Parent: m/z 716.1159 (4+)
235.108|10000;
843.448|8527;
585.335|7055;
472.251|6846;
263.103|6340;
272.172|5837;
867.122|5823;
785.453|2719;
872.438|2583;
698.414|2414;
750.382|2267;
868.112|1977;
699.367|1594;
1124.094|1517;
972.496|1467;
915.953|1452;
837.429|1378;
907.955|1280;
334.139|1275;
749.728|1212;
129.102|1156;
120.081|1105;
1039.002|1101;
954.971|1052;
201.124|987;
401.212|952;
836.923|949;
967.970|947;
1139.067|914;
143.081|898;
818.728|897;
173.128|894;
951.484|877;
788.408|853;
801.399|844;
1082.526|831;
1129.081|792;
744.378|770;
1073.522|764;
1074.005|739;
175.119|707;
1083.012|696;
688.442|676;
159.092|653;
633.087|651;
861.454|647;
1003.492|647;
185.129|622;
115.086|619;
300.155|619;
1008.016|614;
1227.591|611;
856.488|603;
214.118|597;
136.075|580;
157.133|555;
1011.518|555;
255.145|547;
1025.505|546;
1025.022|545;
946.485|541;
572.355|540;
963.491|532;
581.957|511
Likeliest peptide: DFAPEEERDSVRLFKDAASLLAEPR
Confidence: 0.90
Runners-up: none
Modified residues: none | Bond coverage: 11 of 24 | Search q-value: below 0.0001 | Protein: Oxidoreductase domain protein (Amuc_2166, B2UPU5) | Taxon: Akkermansia muciniphila | Stretches of unproven order: D1-F2, P4-D16
Fragment ions: int AA-CO = 115.086, immonium F = 120.081, int AA = 143.081, int LA-CO = 157.133, int SL-CO = 173.128, y1 = 175.119, int LA = 185.129, int SL = 201.124, a2 = 235.108, y2-NH3 = 255.145, b2 = 263.103, y2 = 272.172, b3 = 334.139, y3 = 401.212, y4 = 472.251, y5 = 585.335, y6 = 698.414, y7 = 785.453, y22(3+) = 843.448, y8 = 856.488, y23(3+) = 867.122, b16(2+) = 967.970, b17(2+) = 1003.492, b18(2+) = 1039.002, b19-H2O(2+) = 1073.522, b19-NH3(2+) = 1074.005, b19(2+) = 1082.526, b20(2+) = 1139.067

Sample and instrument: Sample from Akkermansia muciniphila ATCC BAA-835. The sample: strain: MucT (ATCC BAA-835); material: cells; medium: basal medium; treatment: vehicle control; time: 21 h. Proteins were subjected to digestion with trypsin. Fragmentation was carried out by HCD, with Orbitrap Exploris 480 as the instrument.